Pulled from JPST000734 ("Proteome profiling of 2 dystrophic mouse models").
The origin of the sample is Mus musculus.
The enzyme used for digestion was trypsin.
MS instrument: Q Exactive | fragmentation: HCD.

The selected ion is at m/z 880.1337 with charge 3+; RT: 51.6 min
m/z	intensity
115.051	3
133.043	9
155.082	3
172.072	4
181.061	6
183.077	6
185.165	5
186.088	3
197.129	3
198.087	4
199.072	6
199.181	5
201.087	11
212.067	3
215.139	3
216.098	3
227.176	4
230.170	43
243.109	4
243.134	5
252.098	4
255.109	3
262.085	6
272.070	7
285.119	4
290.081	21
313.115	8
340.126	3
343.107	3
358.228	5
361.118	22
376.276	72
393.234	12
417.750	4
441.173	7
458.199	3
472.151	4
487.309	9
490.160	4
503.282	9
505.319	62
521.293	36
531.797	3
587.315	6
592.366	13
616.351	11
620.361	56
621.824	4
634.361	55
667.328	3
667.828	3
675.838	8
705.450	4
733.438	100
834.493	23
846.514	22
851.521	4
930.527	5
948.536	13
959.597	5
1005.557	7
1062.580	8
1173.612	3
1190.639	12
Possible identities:
- [+229.1629]-YQVITNGGQC[+57.0215]EAELIVEEK[+229.1629] (99%)
PTMs: a TMT 6/10/11-plex tag on the N-terminus, carbamidomethylation on C10 and a TMT 6/10/11-plex tag on K19
Precursor mass error: +2.5 ppm
Share of listed intensity explained: 88%
Protein: Myosin-binding protein C, fast-type (Mybpc2, Q5XKE0)
Location: 414-432
Interpreted peaks: 376.276 [y1], 505.319 [y2], 634.361 [y3], 846.514 [y5], 959.597 [y6], 393.234 [b1], 521.293 [b2], 620.361 [b3], 733.438 [b4], 834.493 [b5], 948.536 [b6], 1005.557 [b7], 1062.580 [b8], 1190.639 [b9], 487.309 [y2-H2O], 616.351 [y3-H2O], 503.282 [b2-H2O], 930.527 [b6-H2O], 1173.612 [b9-NH3], 592.366 [a3], 705.450 [a4], 115.051 [int. GG], 172.072 [int. NG], 183.077 [int. EA-H2O], 186.088 [int. GQ], 197.129 [int. IT-H2O], 198.087 [int. TN-H2O], 199.181 [int. LI-CO], 201.087 [int. EA], 215.139 [int. IT], 216.098 [int. TN], 227.176 [int. LI], 243.109 [int. GGQ], 243.134 [int. EL], 262.085 [int. C[+57.0215]E-CO], 272.070 [int. C[+57.0215]E-H2O], 290.081 [int. C[+57.0215]E], 343.107 [int. C[+57.0215]EA-H2O], 361.118 [int. C[+57.0215]EA], 490.160 [int. C[+57.0215]EAE], 133.043 [imm C(cam)], 230.170 [intact tag]